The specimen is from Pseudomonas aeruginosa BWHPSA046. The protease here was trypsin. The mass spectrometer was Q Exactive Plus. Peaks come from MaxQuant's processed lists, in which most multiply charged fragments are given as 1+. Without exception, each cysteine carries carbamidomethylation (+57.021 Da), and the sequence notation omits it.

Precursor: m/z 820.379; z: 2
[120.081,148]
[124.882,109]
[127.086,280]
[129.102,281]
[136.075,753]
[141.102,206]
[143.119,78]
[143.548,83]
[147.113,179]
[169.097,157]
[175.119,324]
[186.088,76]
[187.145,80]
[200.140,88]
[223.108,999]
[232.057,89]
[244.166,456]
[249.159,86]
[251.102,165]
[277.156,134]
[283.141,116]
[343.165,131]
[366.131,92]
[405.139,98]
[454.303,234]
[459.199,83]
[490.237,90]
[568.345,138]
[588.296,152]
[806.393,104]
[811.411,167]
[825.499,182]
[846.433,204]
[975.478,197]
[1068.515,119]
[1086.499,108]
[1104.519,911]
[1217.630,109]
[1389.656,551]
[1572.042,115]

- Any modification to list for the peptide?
  No modifications to list.

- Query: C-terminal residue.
  Lysine, K.

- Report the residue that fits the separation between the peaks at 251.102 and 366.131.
  Gap: 115.029 | Match: aspartate (D) | Residue mass: 115.027

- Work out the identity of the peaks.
  - 147.113: y1
- 244.166: y2
- 454.303: y4
- 568.345: y5
- 846.433: y7
- 975.478: y8
- 1104.519: y9
- 1389.656: y12
- 251.102: b2
- 366.131: b3
- 129.102: y1-18
- 1086.499: y9-18
- 405.139: b4-18
- 223.108: a2
- 136.075: Imm-Y

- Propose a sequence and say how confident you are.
  SYDGIEEYDNPLPK
Match confidence: secure